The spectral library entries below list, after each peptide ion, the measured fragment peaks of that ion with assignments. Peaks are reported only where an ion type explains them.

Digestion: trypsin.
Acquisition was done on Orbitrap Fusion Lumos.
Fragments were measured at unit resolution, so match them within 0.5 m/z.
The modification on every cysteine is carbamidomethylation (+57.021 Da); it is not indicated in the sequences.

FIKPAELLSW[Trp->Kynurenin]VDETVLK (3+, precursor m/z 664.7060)
120.13|3545 [Imm-F]  129.18|4467 [y1-H2O]  233.23|3452 [a2]  260.23|2944 [y2]  359.33|1416 [y3]  400.44|2132 [b7++]  460.30|2026 [y4]  500.44|1509 [b9++]  539.35|3798 [b5-H2O]  589.41|2568 [y5]
686.43|4775 [b6]  704.44|9999 [y6]  705.45|3222 [y6 13C]  799.51|8495 [b7]  800.53|4445 [b7 13C]  803.49|9833 [y7]  804.45|3776 [y7 13C]  912.58|2495 [b8]  913.58|1655 [b8 13C]  993.54|2732 [y8]
1080.57|5131 [y9]  1081.57|4116 [y9 13C]
Match confidence: fairly confident, 90%

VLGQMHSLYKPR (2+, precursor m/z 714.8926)
175.26|2361 [y1]  185.21|6620 [a2]  213.16|3615 [b2]  242.12|1366 [a3]  270.18|1987 [b3]  272.27|3757 [y2]  398.28|1805 [b4]  400.29|2481 [y3]  450.82|2773 [y7++]  563.38|3176 [y4]
571.46|1496 [y9-H2O++]  608.88|9999 [y10++]  638.36|1444 [a6]  656.60|1531 [y11-H2O++]  665.44|6191 [y11++]  676.47|1852 [y5]  705.80|2348 [parent-H2O++]  753.38|1518 [b7]  763.51|7221 [y6]  900.58|6923 [y7]
1029.62|1744 [b9]  1031.52|3982 [y8]  1216.71|2712 [y10]
Match confidence: confident, 99%